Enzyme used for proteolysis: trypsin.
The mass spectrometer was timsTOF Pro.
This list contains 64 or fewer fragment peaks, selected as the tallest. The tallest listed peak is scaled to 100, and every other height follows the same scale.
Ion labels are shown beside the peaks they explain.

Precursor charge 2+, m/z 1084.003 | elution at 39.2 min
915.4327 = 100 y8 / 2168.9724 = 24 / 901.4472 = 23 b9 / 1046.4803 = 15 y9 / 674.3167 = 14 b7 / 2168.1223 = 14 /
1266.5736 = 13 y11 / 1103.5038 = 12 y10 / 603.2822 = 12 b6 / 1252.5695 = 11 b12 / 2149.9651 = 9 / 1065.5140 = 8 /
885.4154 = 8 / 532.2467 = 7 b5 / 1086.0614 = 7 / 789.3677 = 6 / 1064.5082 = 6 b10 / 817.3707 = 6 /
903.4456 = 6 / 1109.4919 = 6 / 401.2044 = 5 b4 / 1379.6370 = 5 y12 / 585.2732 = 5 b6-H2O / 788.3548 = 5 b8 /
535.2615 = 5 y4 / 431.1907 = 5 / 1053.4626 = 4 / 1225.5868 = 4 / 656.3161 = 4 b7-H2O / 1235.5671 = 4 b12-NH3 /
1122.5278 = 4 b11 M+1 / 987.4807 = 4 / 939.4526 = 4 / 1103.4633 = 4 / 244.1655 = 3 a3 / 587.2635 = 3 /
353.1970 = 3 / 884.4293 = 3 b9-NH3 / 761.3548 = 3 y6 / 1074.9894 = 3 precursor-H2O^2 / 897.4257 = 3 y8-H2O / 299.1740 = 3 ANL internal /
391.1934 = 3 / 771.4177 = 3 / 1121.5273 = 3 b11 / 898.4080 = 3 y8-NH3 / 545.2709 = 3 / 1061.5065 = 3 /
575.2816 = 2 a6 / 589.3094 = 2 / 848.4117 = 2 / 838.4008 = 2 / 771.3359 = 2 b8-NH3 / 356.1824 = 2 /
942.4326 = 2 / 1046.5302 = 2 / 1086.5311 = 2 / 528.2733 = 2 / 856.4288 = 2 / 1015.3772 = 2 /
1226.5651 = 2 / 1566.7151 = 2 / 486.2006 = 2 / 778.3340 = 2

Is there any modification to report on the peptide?
Yes, carbamidomethylation on C18.

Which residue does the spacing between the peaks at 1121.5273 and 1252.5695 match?
The gap equals 131.0422 and corresponds to methionine (M), which has a residue mass of 131.0405.

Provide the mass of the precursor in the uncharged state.
That works out to 2165.991 Da: (m/z − 1.00728) × 2.

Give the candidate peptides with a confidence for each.
ATVEMAANLYGMPGPESC(cam)LR
Est. probability: 0.99
Lower-ranked matches: n/a

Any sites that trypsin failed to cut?
Missed sites: 0.

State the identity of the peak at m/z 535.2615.
Identity of m/z 535.2615: y4 - the last 4 residues (SCLR), charge 1+.

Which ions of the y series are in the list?
y4, y6, y8, y9, y10, y11 and y12.